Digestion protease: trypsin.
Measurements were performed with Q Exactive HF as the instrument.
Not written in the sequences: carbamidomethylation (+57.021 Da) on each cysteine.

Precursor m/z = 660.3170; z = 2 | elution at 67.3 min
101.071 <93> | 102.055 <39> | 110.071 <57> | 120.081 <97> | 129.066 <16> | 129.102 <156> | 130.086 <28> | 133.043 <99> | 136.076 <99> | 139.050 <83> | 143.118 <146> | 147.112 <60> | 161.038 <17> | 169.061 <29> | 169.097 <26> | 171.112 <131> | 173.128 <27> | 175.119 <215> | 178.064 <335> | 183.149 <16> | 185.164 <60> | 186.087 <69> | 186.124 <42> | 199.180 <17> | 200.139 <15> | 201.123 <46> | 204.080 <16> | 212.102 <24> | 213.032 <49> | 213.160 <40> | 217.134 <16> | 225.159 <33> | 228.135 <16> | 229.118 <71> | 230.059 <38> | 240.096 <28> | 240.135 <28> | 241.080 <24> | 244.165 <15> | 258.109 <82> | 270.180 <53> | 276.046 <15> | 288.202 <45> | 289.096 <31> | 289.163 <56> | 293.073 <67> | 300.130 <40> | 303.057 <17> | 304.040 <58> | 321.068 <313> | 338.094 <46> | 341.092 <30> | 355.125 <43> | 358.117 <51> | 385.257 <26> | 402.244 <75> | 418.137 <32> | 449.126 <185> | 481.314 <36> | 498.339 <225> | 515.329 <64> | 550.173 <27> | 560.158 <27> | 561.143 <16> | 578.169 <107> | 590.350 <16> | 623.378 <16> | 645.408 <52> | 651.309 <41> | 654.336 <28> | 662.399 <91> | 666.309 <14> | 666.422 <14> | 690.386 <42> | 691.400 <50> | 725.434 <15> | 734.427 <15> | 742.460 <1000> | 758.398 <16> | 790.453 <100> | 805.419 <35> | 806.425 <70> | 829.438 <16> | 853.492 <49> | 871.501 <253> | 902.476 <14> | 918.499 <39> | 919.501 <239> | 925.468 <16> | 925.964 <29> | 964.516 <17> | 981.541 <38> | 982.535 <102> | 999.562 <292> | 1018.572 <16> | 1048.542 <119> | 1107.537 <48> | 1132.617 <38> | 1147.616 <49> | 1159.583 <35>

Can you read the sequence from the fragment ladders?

Precursor m/z = 660.3170, charge = 2+, neutral mass = 1318.619 Da.

The y ions, taken from the C-terminus, build up from water plus a proton (19.018):
y1 175.119: +156.101 = R
y2 288.202: +113.083 = L/I
y4 498.339: +210.137 = a gap that could be L/I + P
y5 645.408: +147.069 = F
y6 742.460: +97.052 = P
y7 871.501: +129.041 = E
y8 999.562: +128.061 = Q
y9 1159.583: +160.021 = C(+57.02)
Delta (MH+ - last y): 160.04 = C(+57.02)

In the b series, reading runs from the N-terminus and begins at a proton (1.007):
b2 321.068: +320.061 = possibly C(+57.02) + C(+57.02)
b3 449.126: +128.058 = Q
b4 578.169: +129.043 = E

These singly charged ions give only part of the sequence: CCQEPF{210.137}LR. Any L could be I.

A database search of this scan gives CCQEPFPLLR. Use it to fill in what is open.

PL weighs 210.137, for the gap of 210.137.
Its calculated mass is 1318.616 Da, and the precursor gives 1318.619.

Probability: 0.99
Matched peaks: imm. Q at 101.071 | imm. E at 102.055 | imm. F at 120.081 | a1 at 133.043 | y1 at 175.119 | int QE-H2O at 240.096 | int QE at 258.109 | y2 at 288.202 | int CQ at 289.096 | a2 at 293.073 | b2-H2O at 303.057 | b2 at 321.068 | int CQE at 418.137 | b3 at 449.126 | y4-NH3 at 481.314 | y4 at 498.339 | a4 at 550.173 | b4-H2O at 560.158 | b4-NH3 at 561.143 | b4 at 578.169 | y5 at 645.408 | prec-H2O^2+ at 651.309 | y6-NH3 at 725.434 | y6 at 742.460 | y7-H2O at 853.492 | y7 at 871.501 | y8-H2O at 981.541 | y8-NH3 at 982.535 | y8 at 999.562 | y9 at 1159.583